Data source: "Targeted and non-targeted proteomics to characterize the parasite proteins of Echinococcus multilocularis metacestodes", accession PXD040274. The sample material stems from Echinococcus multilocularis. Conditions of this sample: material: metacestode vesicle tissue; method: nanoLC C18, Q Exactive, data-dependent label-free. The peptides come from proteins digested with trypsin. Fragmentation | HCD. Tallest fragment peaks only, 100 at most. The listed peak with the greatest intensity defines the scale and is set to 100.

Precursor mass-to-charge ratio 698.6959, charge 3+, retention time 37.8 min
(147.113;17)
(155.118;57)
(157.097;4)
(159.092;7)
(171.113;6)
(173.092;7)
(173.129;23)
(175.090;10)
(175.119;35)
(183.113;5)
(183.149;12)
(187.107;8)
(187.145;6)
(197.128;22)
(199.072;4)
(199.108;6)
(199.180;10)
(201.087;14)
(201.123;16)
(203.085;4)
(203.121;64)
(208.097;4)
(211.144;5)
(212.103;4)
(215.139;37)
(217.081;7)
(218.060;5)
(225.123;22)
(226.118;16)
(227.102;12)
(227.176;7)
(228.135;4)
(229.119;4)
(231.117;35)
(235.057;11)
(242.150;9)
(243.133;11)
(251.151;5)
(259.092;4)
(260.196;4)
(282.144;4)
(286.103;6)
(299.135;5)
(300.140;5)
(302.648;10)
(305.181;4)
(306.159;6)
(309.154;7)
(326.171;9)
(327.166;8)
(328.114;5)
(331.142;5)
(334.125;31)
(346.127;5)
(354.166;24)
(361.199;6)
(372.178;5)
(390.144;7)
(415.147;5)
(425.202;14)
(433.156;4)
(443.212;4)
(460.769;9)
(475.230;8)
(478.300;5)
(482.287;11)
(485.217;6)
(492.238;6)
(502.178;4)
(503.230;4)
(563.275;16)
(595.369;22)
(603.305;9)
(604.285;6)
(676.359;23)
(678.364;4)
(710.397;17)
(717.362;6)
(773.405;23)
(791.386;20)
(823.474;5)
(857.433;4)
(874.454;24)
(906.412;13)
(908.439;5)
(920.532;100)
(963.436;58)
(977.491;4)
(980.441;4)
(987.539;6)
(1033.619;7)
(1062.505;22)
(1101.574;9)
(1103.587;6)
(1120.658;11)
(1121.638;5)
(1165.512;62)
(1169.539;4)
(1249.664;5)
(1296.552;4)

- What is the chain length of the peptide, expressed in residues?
  Number of residues: 19.

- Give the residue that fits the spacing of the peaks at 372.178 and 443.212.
  The match is alanine (A): gap 71.034, residue mass 71.037.

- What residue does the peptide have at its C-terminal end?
  The residue is arginine (R).

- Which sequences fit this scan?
  ELEAVSSEESLPIDLGLHR [high, 99%]

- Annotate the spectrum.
    175.12 y1+
  215.14 a2+
  225.12 b2-H2O+
  243.13 b2+
  326.17 PID internal
  328.11 SEE-H2O internal
  346.13 SEE internal
  354.17 b3-H2O+
  372.18 b3+
  425.20 b4-H2O+
  433.16 SSEE internal
  443.21 b4+
  460.77 y8++
  482.29 y4+
  595.37 y5+
  710.40 y6+
  823.47 y7+
  920.53 y8+
  1033.62 y9+
  1120.66 y10+